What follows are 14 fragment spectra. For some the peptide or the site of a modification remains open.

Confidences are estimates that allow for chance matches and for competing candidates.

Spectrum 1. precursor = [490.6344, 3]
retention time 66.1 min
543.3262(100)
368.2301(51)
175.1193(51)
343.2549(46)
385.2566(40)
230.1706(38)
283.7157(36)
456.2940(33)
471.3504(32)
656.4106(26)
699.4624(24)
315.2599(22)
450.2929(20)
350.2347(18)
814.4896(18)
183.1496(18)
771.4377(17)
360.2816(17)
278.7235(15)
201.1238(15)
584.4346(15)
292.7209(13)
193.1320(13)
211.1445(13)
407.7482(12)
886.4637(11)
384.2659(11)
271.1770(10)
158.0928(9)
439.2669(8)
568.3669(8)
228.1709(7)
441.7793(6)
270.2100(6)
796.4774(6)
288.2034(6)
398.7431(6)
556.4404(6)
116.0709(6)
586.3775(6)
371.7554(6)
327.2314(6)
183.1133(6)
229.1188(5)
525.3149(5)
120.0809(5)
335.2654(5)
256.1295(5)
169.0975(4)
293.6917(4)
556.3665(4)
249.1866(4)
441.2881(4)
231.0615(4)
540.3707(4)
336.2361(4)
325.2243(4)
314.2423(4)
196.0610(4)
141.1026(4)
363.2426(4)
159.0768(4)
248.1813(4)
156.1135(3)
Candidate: IK(tmt)LDDLSAPLR, probability 99%
Elemental formula: C63[13C]4H117N16[15N]O19 | Neutral mass: 1468.881 Da | Order not fixed by the main ion series: I1-K2
Peak assignments: y1 (175.1193), y2 (288.2034), y3 (385.2566), y3++ (193.1320), y4 (456.2940), y5 (543.3262), y6 (656.4106), y7 (771.4377), y8 (886.4637), b2 (471.3504), b3 (584.4346), b3++ (292.7209), b4 (699.4624), b4++ (350.2347), b5 (814.4896), b5++ (407.7482), y1-NH3 (158.0928), y2-NH3 (271.1770), y3-NH3 (368.2301), y4-NH3 (439.2669), y5-H2O (525.3149), b3-H2O++ (283.7157), b5-H2O (796.4774), b5-H2O++ (398.7431), a3 (556.4404), int. AP-CO (141.1026), int. SA (159.0768), int. AP (169.0975), int. LS-H2O (183.1133), int. PL-CO (183.1496), int. LS (201.1238), int. PL (211.1445), int. LD (229.1188), int. DD (231.0615), int. SAP (256.1295), int. K(tmt)LD (586.3775), cleaved tag (230.1706)

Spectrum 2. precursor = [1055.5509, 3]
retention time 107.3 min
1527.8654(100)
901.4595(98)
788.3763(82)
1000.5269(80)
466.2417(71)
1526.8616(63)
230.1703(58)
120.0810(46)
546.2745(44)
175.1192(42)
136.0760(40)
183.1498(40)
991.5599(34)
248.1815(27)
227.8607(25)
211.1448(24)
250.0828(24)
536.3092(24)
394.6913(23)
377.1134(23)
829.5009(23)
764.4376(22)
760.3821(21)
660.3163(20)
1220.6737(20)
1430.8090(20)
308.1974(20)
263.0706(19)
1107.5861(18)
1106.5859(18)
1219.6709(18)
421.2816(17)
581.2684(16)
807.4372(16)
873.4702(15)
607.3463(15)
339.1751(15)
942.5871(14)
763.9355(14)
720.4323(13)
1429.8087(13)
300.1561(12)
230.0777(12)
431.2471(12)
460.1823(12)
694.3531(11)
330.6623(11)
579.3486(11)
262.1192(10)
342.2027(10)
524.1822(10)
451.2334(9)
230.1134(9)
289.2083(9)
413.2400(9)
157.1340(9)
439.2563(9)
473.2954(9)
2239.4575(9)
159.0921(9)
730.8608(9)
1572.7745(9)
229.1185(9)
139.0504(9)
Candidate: (tmt)-SNDNQLVM(ox)DNFIPPLLDAILLDYQR as its M+2 isotope, probability 98%
Elemental formula: C138[13C]4H225N34[15N]O44S | Protein's organism: Drosophila melanogaster | Neutral mass: 3163.631 Da (M+2 peak) | Order not fixed by the main ion series: S1-N2, M8-I12, P14-L15, A18-I19, Y23-Q24
Peak assignments: y1 (175.1192), y3 (466.2417), y4 (581.2684), y5 (694.3531), y6 (807.4372), y8 (991.5599), y9 (1106.5859), y10 (1219.6709), y12 (1429.8087), y13 (1526.8616), y13++ (763.9355), b2 (431.2471), b3 (546.2745), b4 (660.3163), b5 (788.3763), b6 (901.4595), b7 (1000.5269), b2-H2O (413.2400), a1 (289.2083), a5 (760.3821), a6 (873.4702), int. IP-CO (183.1498), int. IP (211.1448), int. LD (229.1185), int. ND (230.0777), int. NF (262.1192), int. M(ox)D (263.0706), int. LDA (300.1561), int. IPP (308.1974), int. LLD (342.2027), int. M(ox)DN (377.1134), int. IPPL (421.2816), int. PLLD (439.2563), int. M(ox)DNF (524.1822), int. PPLLD (536.3092), int. PPLLDA (607.3463), imm. F (120.0810), imm. Y (136.0760), cleaved tag (230.1703), y13++ iso1 (764.4376), y9 iso1 (1107.5861), y10 iso1 (1220.6737), y12 iso1 (1430.8090), y13 iso1 (1527.8654)

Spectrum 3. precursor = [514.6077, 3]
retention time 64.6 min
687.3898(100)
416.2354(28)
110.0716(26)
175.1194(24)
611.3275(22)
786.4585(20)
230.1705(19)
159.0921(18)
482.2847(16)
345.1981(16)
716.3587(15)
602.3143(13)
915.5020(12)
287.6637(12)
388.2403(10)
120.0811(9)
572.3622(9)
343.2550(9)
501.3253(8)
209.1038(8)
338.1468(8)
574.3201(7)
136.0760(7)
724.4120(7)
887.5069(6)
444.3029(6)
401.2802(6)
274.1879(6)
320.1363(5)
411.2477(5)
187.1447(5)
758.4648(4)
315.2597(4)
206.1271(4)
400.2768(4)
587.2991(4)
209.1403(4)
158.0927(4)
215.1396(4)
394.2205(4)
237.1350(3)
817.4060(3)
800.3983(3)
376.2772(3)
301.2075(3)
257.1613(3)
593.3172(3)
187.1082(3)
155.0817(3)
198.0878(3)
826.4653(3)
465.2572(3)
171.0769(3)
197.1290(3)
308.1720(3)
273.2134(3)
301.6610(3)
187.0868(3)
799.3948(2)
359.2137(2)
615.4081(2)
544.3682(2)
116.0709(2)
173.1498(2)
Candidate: (tmt)-DAWNTLEAHVR as its M+1 isotope, probability 99%
Elemental formula: C65[13C]4H106N19[15N]O20 | Protein's organism: Drosophila melanogaster | Neutral mass: 1540.801 Da (M+1 peak) | Order not fixed by the main ion series: none
Peak assignments: y1 (175.1194), y2 (274.1879), y3 (411.2477), y3++ (206.1271), y4 (482.2847), y5 (611.3275), y6 (724.4120), b1 (345.1981), b2 (416.2354), b3 (602.3143), b4 (716.3587), b5 (817.4060), y1-NH3 (158.0927), y2-NH3 (257.1613), y3-NH3 (394.2205), y4-NH3 (465.2572), y5-H2O (593.3172), b5-H2O (799.3948), a2 (388.2403), a3 (574.3201), int. TL-CO (187.1447), int. TL-H2O (197.1290), int. AH (209.1038), int. HV-CO (209.1403), int. TL (215.1396), int. HV (237.1350), int. AHV (308.1720), int. EAH-H2O (320.1363), int. EAH (338.1468), imm. H (110.0716), imm. W (159.0921), cleaved tag (230.1705), b5-H2O iso1 (800.3983)

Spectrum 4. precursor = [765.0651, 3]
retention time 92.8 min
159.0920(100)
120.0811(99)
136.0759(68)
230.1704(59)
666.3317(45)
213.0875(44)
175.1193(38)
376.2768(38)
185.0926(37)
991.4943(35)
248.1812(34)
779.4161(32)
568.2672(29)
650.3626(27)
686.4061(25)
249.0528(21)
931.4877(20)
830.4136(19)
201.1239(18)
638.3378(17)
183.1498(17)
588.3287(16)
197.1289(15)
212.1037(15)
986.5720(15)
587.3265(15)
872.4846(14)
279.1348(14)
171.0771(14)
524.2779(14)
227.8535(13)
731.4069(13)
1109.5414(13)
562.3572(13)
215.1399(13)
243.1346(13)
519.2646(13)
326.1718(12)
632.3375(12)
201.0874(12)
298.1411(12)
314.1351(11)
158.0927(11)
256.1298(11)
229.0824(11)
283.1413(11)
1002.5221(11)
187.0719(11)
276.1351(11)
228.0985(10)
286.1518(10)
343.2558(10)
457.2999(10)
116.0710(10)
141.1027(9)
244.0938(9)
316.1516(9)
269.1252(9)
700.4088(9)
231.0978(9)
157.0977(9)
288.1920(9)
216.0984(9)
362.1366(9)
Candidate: (tmt)-SDSFIPDIWAAEVTVQER as its M+1 isotope, probability 99%
Elemental formula: C100[13C]4H159N24[15N]O33 | Protein's organism: Drosophila melanogaster | Neutral mass: 2292.173 Da (M+1 peak) | Order not fixed by the main ion series: S1-S3, P6-D7, I8-W9, A11-E12, T14-E17
Peak assignments: y1 (175.1193), y5 (632.3375), y6 (731.4069), y8 (931.4877), y9 (1002.5221), b3 (519.2646), b4 (666.3317), b5 (779.4161), b7 (991.4943), y1-NH3 (158.0927), y2-H2O (286.1518), a4 (638.3378), int. IPD (326.1718), imm. F (120.0811), imm. W (159.0920), cleaved tag (230.1704)

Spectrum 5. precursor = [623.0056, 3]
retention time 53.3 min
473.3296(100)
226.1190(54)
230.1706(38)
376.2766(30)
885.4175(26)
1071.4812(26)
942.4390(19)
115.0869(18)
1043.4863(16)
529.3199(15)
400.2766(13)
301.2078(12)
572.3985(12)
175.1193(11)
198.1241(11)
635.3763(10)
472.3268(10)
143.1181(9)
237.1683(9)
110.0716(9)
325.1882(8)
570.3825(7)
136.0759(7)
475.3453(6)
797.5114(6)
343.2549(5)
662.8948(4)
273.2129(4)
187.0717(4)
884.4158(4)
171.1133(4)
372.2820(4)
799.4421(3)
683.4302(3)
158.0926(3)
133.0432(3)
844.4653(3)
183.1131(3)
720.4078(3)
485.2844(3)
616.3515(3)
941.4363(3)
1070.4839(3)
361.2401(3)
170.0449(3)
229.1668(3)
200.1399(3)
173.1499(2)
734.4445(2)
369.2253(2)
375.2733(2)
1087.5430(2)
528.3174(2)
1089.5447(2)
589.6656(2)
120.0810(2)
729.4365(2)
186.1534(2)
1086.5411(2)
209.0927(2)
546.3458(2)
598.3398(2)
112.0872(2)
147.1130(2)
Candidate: (tmt)-AVESNGD(-h2o)GEPQVPK(tmt), probability 70% or (tmt)-AVESNGDGE(-h2o)PQVPK(tmt), probability 10%
The peaks do not settle the modification site.
Protein's organism: Drosophila melanogaster | Neutral mass: 1865.995 Da
Peak assignments (first sequence): y1 (376.2766), y2 (473.3296), y2++ (237.1683), y3 (572.3985), y5 (797.5114), b1 (301.2078), b2 (400.2766), b3 (529.3199), b4 (616.3515), y4-NH3 (683.4302), b4-H2O (598.3398), a1 (273.2129), a2 (372.2820), int. PQV (325.1882), cleaved tag (230.1706)

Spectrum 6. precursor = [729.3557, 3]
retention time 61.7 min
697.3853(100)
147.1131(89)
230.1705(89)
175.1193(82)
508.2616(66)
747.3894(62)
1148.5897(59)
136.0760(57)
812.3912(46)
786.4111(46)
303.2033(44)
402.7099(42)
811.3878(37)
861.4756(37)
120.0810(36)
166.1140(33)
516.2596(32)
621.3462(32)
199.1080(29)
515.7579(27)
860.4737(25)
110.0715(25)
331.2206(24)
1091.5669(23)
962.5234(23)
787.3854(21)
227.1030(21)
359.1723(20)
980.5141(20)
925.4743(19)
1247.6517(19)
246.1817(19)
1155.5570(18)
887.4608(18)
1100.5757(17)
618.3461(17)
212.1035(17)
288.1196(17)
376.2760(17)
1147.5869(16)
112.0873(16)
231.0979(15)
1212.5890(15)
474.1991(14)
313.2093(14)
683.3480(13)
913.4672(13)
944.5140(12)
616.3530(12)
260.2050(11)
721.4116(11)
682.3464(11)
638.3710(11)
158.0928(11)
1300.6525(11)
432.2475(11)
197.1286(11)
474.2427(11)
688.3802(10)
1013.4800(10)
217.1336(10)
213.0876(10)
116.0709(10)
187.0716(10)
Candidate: (tmt)-YDLQYQDPEPNFDRR as its M+1 isotope, probability 85%
Elemental formula: C94[13C]4H142N25[15N]O31 | Neutral mass: 2185.045 Da (M+1 peak) | Order not fixed by the main ion series: Y1-D2, Q4-D7, P8-E9, P10-D13
Peak assignments: y1 (175.1193), y2 (331.2206), y2++ (166.1140), y6++ (402.7099), y8++ (515.7579), b2 (508.2616), b3 (621.3462), b7 (1155.5570), y1-NH3 (158.0928), y2-H2O (313.2093), y6-NH3 (787.3854), y8-NH3 (1013.4800), int. PNF (359.1723), int. PNFD (474.1991), imm. R-NH3 (112.0873), imm. F (120.0810), imm. Y (136.0760), cleaved tag (230.1705), y8++ iso1 (516.2596)

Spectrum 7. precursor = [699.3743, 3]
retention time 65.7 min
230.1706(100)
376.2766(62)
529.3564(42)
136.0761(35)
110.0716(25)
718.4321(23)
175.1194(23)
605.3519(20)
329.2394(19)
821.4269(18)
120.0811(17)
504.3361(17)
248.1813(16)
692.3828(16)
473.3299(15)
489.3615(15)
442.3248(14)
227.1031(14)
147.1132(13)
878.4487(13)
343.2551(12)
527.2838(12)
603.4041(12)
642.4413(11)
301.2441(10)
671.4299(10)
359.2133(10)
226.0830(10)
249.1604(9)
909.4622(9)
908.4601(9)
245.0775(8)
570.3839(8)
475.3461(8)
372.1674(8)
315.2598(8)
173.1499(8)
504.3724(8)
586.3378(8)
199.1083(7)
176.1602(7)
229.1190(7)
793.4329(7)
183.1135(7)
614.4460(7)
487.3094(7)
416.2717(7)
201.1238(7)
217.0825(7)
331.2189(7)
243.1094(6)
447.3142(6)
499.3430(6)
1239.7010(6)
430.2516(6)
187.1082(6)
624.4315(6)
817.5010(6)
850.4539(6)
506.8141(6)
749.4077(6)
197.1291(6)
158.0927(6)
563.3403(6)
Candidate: (tmt)-LFDSESQNQVDVQK(tmt) as its M+1 isotope, probability 99%
Elemental formula: C85[13C]8H149N21[15N]2O31 | Protein's organism: Drosophila melanogaster | Neutral mass: 2095.101 Da (M+1 peak) | Order not fixed by the main ion series: F2-D3, Q7-Q9
Peak assignments: y1 (376.2766), y2 (504.3361), y3 (603.4041), y4 (718.4321), y5 (817.5010), b1 (343.2551), b3 (605.3519), b4 (692.3828), b5 (821.4269), b6 (908.4601), y2-NH3 (487.3094), a1 (315.2598), a5 (793.4329), imm. F (120.0811), cleaved tag (230.1706), b6 iso1 (909.4622)

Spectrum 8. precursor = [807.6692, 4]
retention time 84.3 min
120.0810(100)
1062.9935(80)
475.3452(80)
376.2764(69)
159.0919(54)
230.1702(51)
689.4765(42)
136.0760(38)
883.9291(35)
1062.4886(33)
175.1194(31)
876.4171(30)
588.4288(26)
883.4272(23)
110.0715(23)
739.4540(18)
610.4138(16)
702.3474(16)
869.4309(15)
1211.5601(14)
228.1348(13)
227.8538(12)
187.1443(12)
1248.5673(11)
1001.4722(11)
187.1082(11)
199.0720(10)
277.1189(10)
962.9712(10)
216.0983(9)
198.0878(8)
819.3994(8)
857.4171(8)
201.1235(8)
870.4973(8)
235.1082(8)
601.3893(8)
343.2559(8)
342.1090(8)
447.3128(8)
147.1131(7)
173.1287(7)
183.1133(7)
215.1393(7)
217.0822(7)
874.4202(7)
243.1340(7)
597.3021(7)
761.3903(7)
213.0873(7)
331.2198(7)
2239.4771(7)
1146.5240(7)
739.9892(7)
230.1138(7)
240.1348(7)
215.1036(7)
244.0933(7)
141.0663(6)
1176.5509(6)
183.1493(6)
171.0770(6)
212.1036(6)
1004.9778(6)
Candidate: (tmt)-TATEEDIREEFSQWGDVESVTIVK(tmt) as its M+1 isotope, probability 99%
Elemental formula: C136[13C]8H226N32[15N]2O49 | Protein's organism: Drosophila melanogaster | Neutral mass: 3226.648 Da (M+1 peak) | Order not fixed by the main ion series: A2-E5, I7-E10, F11-S12, W14-G15, V17-E18, S19-V20
Peak assignments: y1 (376.2764), y2 (475.3452), y3 (588.4288), y4 (689.4765), b1 (331.2198), b5 (761.3903), b6 (876.4171), b10++ (702.3474), b12++ (819.3994), b13++ (883.4272), b15++ (1004.9778), b16++ (1062.4886), b18++ (1176.5509), b13-H2O++ (874.4202), b19-NH3++ (1211.5601), int. VT-CO (173.1287), int. VT-H2O (183.1133), int. SV (187.1082), int. TI-CO (187.1443), int. SQ-H2O (198.0878), int. ES-H2O (199.0720), int. VT (201.1235), int. DV (215.1036), int. TI (215.1393), int. SQ (216.0983), int. ES (217.0822), int. FS (235.1082), int. EF (277.1189), imm. F (120.0810), imm. W (159.0919), cleaved tag (230.1702), b13++ iso1 (883.9291), b16++ iso1 (1062.9935)

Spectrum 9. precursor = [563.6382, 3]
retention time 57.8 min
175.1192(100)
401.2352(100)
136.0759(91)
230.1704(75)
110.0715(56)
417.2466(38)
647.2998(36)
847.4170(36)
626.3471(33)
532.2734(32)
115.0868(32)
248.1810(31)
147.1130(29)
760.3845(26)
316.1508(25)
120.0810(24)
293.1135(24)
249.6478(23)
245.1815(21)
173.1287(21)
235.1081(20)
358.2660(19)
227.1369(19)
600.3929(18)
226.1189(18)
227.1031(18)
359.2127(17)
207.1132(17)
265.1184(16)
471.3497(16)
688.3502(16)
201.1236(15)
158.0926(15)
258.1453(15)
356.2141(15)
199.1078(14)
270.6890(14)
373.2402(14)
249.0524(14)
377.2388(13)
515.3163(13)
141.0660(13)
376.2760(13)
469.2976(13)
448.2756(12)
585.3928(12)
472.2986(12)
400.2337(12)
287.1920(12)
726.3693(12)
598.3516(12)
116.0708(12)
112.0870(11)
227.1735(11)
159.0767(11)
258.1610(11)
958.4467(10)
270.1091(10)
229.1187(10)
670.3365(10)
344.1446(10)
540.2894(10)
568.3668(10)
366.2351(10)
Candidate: (tmt)-KINEQSLDDLER, probability 65% or K(tmt)INEQSLDDLER, probability 35%
The peaks do not settle the modification site.
Protein's organism: Drosophila melanogaster | Neutral mass: 1687.893 Da
Peak assignments (first sequence): y1 (175.1192), y3 (417.2466), y4 (532.2734), y5 (647.2998), y6 (760.3845), y7 (847.4170), b1 (358.2660), b2 (471.3497), b3 (585.3928), y1-NH3 (158.0926), y8-NH3 (958.4467), b2-H2O++ (227.1735), b3-NH3 (568.3668), int. SLD (316.1508), int. LDD (344.1446), imm. R-NH3 (112.0870), cleaved tag (230.1704)

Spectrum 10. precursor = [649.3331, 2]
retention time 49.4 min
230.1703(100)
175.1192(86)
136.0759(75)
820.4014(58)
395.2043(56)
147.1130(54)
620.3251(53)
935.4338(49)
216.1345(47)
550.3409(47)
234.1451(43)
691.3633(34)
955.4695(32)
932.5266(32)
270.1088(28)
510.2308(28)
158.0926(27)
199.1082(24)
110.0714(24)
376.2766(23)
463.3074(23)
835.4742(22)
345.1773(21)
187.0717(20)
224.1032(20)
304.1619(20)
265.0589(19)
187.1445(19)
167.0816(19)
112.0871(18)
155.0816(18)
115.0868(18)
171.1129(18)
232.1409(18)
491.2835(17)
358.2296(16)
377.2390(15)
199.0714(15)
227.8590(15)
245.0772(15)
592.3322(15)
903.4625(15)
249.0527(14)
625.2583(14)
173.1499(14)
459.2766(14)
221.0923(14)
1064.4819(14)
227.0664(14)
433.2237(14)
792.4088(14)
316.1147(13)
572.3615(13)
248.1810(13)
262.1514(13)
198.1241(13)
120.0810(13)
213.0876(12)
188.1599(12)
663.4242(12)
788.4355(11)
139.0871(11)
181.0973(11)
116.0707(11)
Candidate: (tmt)-QTLTN(deam)DYGR, probability 99%
Elemental formula: C52[13C]4H89N14[15N]O20 | Protein's organism: Drosophila melanogaster | Neutral mass: 1296.652 Da | Order not fixed by the main ion series: none
Peak assignments: y1 (175.1192), y2 (232.1409), y3 (395.2043), y4 (510.2308), y5 (625.2583), b1 (358.2296), b2 (459.2766), b3 (572.3615), b5 (788.4355), b6 (903.4625), y1-NH3 (158.0926), imm. R-NH3 (112.0871), imm. Y (136.0759), cleaved tag (230.1703)

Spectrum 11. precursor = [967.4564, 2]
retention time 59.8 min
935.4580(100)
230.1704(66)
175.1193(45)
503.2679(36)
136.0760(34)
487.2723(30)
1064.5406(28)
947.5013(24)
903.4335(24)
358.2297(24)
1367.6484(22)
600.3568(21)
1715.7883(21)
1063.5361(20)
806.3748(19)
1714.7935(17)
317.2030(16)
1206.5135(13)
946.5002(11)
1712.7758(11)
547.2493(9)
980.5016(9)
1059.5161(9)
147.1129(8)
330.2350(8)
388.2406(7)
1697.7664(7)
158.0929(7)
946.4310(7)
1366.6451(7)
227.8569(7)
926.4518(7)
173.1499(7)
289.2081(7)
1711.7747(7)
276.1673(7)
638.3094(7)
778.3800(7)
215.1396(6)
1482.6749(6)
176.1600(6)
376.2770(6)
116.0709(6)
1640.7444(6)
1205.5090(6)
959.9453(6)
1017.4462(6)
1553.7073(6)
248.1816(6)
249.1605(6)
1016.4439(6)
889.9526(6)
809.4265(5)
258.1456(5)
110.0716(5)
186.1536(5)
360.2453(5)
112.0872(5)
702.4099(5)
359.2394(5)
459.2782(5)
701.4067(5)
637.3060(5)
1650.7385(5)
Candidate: (tmt)-SADTSDM(ox)GIYQC(cam)IAR as its M+1 isotope, probability 99%
Elemental formula: C76[13C]4H130N21[15N]O29S2 | Neutral mass: 1932.898 Da (M+1 peak) | Order not fixed by the main ion series: T4-D6, G8-C12, I13-A14
Peak assignments: y1 (175.1193), y3 (359.2394), y8 (980.5016), b1 (317.2030), b2 (388.2406), b3 (503.2679), b6 (806.3748), y1-NH3 (158.0929), y9-CH4SO (1063.5361), y12-CH4SO (1366.6451), b8-CH4SO (946.4310), b9-CH4SO (1059.5161), a1 (289.2081), a2 (360.2453), a6 (778.3800), imm. R-NH3 (112.0872), imm. Y (136.0760), cleaved tag (230.1704), y9-CH4SO iso1 (1064.5406), y12-CH4SO iso1 (1367.6484)

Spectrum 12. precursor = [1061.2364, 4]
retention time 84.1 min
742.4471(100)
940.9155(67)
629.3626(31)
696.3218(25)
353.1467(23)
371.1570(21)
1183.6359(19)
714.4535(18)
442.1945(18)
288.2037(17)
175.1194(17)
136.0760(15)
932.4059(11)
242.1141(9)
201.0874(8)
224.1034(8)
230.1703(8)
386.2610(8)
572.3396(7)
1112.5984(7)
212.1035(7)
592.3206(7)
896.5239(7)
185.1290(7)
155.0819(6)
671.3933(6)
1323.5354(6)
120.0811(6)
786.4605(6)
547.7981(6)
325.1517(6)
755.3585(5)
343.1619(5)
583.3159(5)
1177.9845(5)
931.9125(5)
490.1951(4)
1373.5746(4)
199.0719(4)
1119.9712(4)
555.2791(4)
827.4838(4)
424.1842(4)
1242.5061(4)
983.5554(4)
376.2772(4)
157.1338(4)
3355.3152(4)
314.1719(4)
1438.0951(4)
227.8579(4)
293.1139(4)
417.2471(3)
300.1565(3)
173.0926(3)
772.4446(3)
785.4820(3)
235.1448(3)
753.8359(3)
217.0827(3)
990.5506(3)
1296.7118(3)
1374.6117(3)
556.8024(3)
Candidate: (tmt)-GVWGLPGSEALAEVYEDENDPNYDSEC(cam)NDRNVELR as its M+1 isotope, probability 98%
Elemental formula: C177[13C]4H271N48[15N]O67S | Neutral mass: 4240.916 Da (M+1 peak) | Order not fixed by the main ion series: G1-V2, P6-G7, A12-V14, Y15-D17, E18-D20, P21-Y23, S25-D29, R30-V32
Peak assignments: y1 (175.1194), y2 (288.2037), y3 (417.2471), y6 (786.4605), y11++ (696.3218), y12++ (753.8359), y15++ (940.9155), y18++ (1119.9712), y21++ (1323.5354), b2 (386.2610), b3 (572.3396), b4 (629.3626), b5 (742.4471), b7 (896.5239), b8 (983.5554), b9 (1112.5984), b10 (1183.6359), b11 (1296.7118), y11-NH3 (1374.6117), y15-H2O++ (931.9125), y15-NH3++ (932.4059), a5 (714.4535), int. PG (155.0819), int. AL-CO (157.1338), int. EA-CO (173.0926), int. AL (185.1290), int. SE-H2O (199.0719), int. EA (201.0874), int. PN (212.1035), int. SE (217.0827), int. PGS-H2O (224.1034), int. PGS (242.1141), int. YE (293.1139), int. AEV (300.1565), int. EAL (314.1719), int. NVE-H2O (325.1517), int. NVE (343.1619), int. PGSE (371.1570), int. PGSEA (442.1945), int. DPNY (490.1951), int. PGSEAL (555.2791), imm. Y (136.0760), cleaved tag (230.1703)

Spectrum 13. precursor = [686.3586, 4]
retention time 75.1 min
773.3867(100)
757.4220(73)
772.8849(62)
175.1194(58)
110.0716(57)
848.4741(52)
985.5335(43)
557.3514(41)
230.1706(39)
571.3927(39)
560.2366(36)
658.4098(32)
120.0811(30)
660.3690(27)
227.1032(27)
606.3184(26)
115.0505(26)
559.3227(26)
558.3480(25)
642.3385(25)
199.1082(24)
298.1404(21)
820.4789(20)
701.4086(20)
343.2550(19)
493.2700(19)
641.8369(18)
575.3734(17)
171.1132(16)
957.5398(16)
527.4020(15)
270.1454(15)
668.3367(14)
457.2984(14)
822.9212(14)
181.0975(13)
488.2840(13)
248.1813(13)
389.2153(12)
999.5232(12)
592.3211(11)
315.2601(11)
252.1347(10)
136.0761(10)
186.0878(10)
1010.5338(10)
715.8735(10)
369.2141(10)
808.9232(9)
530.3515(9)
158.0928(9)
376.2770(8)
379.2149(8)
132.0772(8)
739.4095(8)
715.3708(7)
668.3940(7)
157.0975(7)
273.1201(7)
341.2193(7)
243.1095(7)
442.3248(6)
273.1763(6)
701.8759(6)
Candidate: (tmt)-LVDSGFHPEAFDVVGGQPTAVVDR as its M+1 isotope, probability 99%
Elemental formula: C120[13C]4H190N31[15N]O38 | Protein's organism: Drosophila melanogaster | Neutral mass: 2741.405 Da (M+1 peak) | Order not fixed by the main ion series: S4-G5, P8-E9, G15-Q17, V22-D23
Peak assignments: y1 (175.1194), y3 (389.2153), y4 (488.2840), y5 (559.3227), y6 (660.3690), y7 (757.4220), y7++ (379.2149), y10 (999.5232), b1 (343.2550), b2 (442.3248), b3 (557.3514), b5 (701.4086), b6 (848.4741), b7 (985.5335), b7++ (493.2700), b9++ (606.3184), b10++ (641.8369), b11++ (715.3708), b12++ (772.8849), y1-NH3 (158.0928), y2-NH3 (273.1201), y7-H2O (739.4095), a1 (315.2601), a6 (820.4789), a7 (957.5398), int. GG (115.0505), int. VG (157.0975), int. AV (171.1132), int. PT-H2O (181.0975), int. GQ (186.0878), int. PT (199.1082), int. PE (227.1032), int. GGQ (243.1095), int. PTA-H2O (252.1347), int. PTA (270.1454), int. PEA (298.1404), int. PTAV (369.2141), int. PEAFD (560.2366), imm. H (110.0716), imm. F (120.0811), cleaved tag (230.1706), b10++ iso1 (642.3385), b11++ iso1 (715.8735), b12++ iso1 (773.3867)

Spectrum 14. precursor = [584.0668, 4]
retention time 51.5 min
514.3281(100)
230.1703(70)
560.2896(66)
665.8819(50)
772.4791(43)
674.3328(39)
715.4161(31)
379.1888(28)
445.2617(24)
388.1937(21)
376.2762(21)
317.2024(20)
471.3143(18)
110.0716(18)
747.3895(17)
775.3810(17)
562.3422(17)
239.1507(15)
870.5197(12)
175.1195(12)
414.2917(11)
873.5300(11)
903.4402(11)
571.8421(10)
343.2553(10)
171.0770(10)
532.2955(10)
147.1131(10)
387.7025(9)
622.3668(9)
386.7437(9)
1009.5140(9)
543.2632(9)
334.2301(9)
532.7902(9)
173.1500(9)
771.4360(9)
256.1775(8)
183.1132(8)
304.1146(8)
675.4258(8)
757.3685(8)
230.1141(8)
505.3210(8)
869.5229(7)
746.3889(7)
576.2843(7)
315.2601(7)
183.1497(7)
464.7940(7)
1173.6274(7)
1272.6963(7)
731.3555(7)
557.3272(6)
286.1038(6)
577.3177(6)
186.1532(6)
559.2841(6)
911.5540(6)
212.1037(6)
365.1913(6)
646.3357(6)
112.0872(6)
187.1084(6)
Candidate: (tmt)-SQDNTQVSTDVRPIGEK(tmt) as its M+1 isotope, probability 99%
Elemental formula: C92[13C]8H168N26[15N]2O35 | Protein's organism: Drosophila melanogaster | Neutral mass: 2332.238 Da (M+1 peak) | Order not fixed by the main ion series: none
Peak assignments: y1 (376.2762), y2 (505.3210), y3 (562.3422), y4 (675.4258), y5 (772.4791), y5++ (386.7437), y6++ (464.7940), y7++ (514.3281), y8++ (571.8421), y9++ (622.3668), y10++ (665.8819), y11++ (715.4161), b1 (317.2024), b2 (445.2617), b3 (560.2896), b4 (674.3328), b5 (775.3810), b6 (903.4402), y6-NH3 (911.5540), b3-NH3 (543.2632), b5-H2O (757.3685), a3 (532.2955), a4 (646.3357), a5 (747.3895), int. VS (187.1084), int. TQ-H2O (212.1037), int. TQ (230.1141), int. VR (256.1775), int. STD-H2O (286.1038), int. STD (304.1146), imm. R-NH3 (112.0872), cleaved tag (230.1703)

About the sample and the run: The sample was taken from Drosophila melanogaster. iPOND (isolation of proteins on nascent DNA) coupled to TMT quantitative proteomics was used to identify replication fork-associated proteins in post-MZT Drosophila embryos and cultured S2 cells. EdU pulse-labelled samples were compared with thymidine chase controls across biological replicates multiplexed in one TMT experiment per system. Sample conditions: extract: iPOND streptavidin pull-down of EdU-labelled nascent chromatin; multiplexed conditions: EdU pulse and thymidine chase replicates. Enzyme used for proteolysis: trypsin. How were the ions fragmented? By HCD.